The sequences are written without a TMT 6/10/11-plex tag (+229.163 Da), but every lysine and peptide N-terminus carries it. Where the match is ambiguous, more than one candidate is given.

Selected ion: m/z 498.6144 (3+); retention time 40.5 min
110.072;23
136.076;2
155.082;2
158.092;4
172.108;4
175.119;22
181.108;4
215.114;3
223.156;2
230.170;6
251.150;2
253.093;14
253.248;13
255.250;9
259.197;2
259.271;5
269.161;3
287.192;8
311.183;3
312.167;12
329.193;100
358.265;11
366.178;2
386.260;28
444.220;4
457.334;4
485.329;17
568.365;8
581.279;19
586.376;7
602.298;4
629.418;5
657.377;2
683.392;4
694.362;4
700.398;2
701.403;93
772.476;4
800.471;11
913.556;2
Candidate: GVVTDVIHDPGR
Chance of being right: 99%
Mods: only the fixed ones; Formula: C62[13C]4H109N18[15N]O20; Share of listed intensity explained: 89%; Bonds covered: 10 of 11; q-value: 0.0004; Protein match: 60S ribosomal protein L8-3 (KIW84_033644, A0A9D4XWB9); Residues: 43-54; Precursor neutral mass: 1492.821 Da
Assigned peaks:
110.072;23 <imm(H)>
136.076;2 <none>
155.082;2 <internal PG>
158.092;4 <y1-17>
172.108;4 <none>
175.119;22 <y1>
181.108;4 <none>
215.114;3 <y2-17>
223.156;2 <internal IH-28>
230.170;6 <intact tag>
251.150;2 <internal IH>
253.093;14 <internal HD>
253.248;13 <none>
255.250;9 <none>
259.197;2 <a1>
259.271;5 <none>
269.161;3 <none>
287.192;8 <b1>
311.183;3 <y3-18>
312.167;12 <y3-17>
329.193;100 <y3>
358.265;11 <a2>
366.178;2 <internal IHD>
386.260;28 <b2>
444.220;4 <y4>
457.334;4 <a3>
485.329;17 <b3>
568.365;8 <b4-18>
581.279;19 <y5>
586.376;7 <b4>
602.298;4 <none>
629.418;5 <none>
657.377;2 <none>
683.392;4 <b5-18>
694.362;4 <y6>
700.398;2 <none>
701.403;93 <b5>
772.476;4 <a6>
800.471;11 <b6>
913.556;2 <b7>

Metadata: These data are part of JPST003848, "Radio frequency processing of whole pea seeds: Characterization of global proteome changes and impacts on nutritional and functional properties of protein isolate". The analysed material came from Lathyrus oleraceus subsp. oleraceus. Recorded for this sample: material: seed protein isolate. The sample was digested using trypsin. Instrument for these spectra: Q Exactive.